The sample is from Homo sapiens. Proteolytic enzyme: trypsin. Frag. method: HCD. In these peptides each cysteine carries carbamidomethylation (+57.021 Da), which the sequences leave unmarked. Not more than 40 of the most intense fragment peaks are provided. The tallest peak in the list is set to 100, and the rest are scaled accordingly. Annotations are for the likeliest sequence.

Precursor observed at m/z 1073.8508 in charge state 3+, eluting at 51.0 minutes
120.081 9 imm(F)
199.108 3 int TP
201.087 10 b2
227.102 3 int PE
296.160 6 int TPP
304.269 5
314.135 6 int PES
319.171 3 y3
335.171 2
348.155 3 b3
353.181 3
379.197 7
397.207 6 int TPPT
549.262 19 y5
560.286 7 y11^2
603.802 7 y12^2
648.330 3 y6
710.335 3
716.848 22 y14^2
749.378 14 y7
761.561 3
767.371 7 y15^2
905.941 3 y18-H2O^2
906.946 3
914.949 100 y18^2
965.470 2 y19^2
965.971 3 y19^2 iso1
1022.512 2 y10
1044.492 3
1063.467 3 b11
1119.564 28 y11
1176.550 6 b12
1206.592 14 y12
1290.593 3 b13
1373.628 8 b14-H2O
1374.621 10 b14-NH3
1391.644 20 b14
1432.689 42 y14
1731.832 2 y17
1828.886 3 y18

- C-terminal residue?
  It is arginine (R).

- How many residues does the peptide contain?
  Residues: 32.

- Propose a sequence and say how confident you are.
  AEFPSSGSNSVLNTPPTTPESPSSVTVTEGSR (prob. 99%)